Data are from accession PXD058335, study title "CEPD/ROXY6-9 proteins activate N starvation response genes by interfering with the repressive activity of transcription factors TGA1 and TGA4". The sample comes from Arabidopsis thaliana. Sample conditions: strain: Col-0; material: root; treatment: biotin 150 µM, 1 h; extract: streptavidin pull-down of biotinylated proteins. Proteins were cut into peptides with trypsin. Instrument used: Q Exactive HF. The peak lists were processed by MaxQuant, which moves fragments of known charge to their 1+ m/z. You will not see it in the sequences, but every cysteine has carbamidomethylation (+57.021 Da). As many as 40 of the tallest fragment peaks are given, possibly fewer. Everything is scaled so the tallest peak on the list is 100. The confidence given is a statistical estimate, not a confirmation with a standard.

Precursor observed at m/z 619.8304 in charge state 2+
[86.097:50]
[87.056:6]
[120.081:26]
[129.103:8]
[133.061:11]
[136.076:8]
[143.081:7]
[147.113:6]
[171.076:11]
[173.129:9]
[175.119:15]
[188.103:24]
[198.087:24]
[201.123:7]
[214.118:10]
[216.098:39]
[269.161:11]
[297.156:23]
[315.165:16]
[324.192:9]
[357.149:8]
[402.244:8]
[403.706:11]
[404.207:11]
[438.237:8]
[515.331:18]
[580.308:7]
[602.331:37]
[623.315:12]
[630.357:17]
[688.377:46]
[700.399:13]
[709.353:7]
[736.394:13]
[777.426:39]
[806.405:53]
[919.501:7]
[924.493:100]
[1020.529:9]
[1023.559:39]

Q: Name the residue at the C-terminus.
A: Arginine, i.e. R.

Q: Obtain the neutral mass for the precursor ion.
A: 1237.646 Da = 2 × (m/z − 1.00728).

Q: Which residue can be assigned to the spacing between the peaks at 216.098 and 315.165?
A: Taking the difference yields 99.067, in agreement with valine (V), residue mass 99.068.

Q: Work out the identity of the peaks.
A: 175.119: y1 +R | 402.244: y3 +NL | 515.331: y4 +I | 630.357: y5 +D | 777.426: y6 +F | 924.493: y7 +F | 1023.559: y8 +V | 216.098: b2 +NT | 315.165: b3 +V | 198.087: b2-H2O | 297.156: b3-H2O | 87.056: a1 | 188.103: a2 | 173.129: internal TV-CO | 201.123: internal TV | 86.097: immonium L/I | 120.081: immonium F

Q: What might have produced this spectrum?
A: NTVFFDINLR
Est. probability: 99%

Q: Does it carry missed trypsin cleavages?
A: No.

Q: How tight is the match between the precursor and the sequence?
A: The calculated m/z equals 619.8300; accordingly, the error equals +0.6 ppm.